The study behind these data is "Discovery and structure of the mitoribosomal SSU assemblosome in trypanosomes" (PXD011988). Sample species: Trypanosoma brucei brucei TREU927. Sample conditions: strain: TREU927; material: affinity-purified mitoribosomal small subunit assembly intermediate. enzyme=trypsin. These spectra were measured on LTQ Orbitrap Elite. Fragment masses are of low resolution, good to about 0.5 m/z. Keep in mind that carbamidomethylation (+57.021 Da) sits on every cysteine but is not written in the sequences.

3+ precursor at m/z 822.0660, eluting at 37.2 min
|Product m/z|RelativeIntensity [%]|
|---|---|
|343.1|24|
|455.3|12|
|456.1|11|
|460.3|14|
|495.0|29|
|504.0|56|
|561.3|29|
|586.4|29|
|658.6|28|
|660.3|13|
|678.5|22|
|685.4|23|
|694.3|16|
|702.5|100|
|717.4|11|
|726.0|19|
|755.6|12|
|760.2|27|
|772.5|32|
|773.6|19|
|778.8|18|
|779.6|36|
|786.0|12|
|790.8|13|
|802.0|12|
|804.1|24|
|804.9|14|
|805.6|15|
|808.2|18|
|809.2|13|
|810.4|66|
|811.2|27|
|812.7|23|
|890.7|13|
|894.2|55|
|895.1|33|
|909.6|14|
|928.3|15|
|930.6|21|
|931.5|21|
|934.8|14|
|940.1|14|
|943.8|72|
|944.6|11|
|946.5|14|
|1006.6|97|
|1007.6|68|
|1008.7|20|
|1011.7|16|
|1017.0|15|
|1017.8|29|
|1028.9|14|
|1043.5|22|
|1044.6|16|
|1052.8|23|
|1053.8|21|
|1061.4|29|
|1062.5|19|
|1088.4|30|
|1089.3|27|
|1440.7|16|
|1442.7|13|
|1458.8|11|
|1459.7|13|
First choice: ECAAFVMHDSPNVPHSVLLANR (confidence 99%)
Modified residues: only the fixed ones; Error: -1.0 ppm; Bonds covered: 11 of 21; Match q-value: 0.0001; Organism: Trypanosoma brucei; Observed mass: 2463.176 Da
What each peak is: 586.4 [y5]; 685.4 [y6]; 772.5 [y7]; 909.6 [y8]; 1006.6 [y9]; 504.0 [y9^2]; 702.5 [y13^2]; 760.2 [y14^2]; 894.2 [y16^2]; 943.8 [y17^2]; 1017.0 [y18^2]; 1052.8 [y19^2]; 946.5 [b8]; 1061.4 [b9]; 1458.8 [b13]; 890.7 [b16^2]; 940.1 [b17^2]; 561.3 [b5-H2O]; 660.3 [b6-H2O]; 343.1 [b3-H2O or y3-NH3]; 455.3 [y4-H2O or y8^2]; 726.0 [y20^3 or b20^3]; 1043.5 [b9-H2O or y19-H2O^2]; 1088.4 [b20^2 or y20^2]; 773.6 [y7+i]; 1007.6 [y9+i]; 1062.5 [b9+i]